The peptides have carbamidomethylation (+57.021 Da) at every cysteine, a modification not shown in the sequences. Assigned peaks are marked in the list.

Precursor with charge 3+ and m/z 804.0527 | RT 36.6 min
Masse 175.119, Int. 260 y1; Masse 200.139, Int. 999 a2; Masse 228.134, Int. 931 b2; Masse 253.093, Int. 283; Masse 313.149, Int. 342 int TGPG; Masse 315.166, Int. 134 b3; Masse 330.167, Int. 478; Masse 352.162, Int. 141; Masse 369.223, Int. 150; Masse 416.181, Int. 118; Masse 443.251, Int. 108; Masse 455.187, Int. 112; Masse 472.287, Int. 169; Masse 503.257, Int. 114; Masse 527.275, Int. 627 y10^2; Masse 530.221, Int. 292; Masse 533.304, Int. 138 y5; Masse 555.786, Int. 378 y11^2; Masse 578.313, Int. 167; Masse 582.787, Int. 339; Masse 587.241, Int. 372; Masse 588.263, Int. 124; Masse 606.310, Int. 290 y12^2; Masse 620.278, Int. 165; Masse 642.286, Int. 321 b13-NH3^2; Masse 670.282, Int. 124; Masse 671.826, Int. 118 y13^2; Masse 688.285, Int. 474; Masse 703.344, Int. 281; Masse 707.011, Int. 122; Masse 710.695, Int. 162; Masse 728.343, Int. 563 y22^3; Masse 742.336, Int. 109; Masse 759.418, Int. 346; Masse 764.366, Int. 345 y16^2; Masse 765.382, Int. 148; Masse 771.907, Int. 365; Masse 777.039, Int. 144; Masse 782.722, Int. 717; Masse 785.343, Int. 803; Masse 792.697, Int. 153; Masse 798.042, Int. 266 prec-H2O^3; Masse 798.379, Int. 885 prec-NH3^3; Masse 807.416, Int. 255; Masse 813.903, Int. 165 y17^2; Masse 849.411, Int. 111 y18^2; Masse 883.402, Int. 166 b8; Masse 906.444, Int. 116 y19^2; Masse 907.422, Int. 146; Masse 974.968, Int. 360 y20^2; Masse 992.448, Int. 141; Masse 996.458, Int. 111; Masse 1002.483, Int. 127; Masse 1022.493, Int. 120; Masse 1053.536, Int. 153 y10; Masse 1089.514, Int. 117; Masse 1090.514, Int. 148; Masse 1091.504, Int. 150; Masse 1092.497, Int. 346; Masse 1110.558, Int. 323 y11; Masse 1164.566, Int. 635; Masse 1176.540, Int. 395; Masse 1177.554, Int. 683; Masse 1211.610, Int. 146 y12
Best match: NISM[+15.9949]HNAVGGAMTGPGTHQLSSAR, confident
Elemental formula: C97H160N34O34S2
Theoretical neutral mass: 2409.1278 Da
Error: +3.5 ppm
Explained intensity: 44%
Cleavages seen: 13 of 23
Protein: Cyclic AMP-responsive element-binding protein 5 (CREB5, Q02930)
Protein's organism: Homo sapiens
Residues whose order the peaks leave open: N1-I2, G9-A11, P15-Q19, L20-A23

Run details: The sample was obtained from Homo sapiens. The sample: strain: U2OS; treatment: hydroxyurea; time: 24 h; extract: His10-SUMO-2 conjugate purification (denaturing). Digestion: trypsin. Fragmentation was done with HCD.